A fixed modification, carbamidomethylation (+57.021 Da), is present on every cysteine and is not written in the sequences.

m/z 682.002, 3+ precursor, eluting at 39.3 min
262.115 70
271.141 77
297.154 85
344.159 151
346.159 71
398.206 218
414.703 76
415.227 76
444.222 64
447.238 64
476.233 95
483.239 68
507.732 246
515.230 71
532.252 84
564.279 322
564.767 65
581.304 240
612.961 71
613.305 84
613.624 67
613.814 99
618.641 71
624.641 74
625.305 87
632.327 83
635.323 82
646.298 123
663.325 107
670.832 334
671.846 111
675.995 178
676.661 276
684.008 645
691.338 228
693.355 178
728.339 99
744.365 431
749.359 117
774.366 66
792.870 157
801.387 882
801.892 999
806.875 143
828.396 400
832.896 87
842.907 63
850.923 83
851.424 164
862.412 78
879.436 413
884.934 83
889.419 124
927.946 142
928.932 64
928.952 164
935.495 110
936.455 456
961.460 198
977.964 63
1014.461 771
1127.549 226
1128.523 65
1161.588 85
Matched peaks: 801.89 y14++ 13C, 801.39 y14++, 1014.46 y9, 936.46 y17++, 744.37 y13++, 879.44 y16++, 828.40 y7, 670.83 y12++, 564.28 y10++, 507.73 y9++, 691.34 y6, 1127.55 y10, 676.00 precursor-H2O+++, 851.42 y15++ 13C, 792.87 y14-NH3++, 344.16 b4, 927.95 y17-NH3++, 613.81 y11++, 850.92 y15++, 271.14 int NGV, 414.70 y7++, 624.64 y17+++
ID: TANGVNFNVIGEHNTETAR (almost certain)
Mods: none | Formula: C85H134N28O31 | Calculated mass: 2042.9770 Da | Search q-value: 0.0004 | Observed mass: 2042.984 Da | Residues whose order the peaks leave open: T1-A2, G11-E12, N14-R19

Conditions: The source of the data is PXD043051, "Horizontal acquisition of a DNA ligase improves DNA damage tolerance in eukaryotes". Sample: Adineta vaga. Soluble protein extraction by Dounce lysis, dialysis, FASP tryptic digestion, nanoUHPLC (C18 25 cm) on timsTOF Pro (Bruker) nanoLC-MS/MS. Protein cleavage by trypsin. Instrument | timsTOF Pro.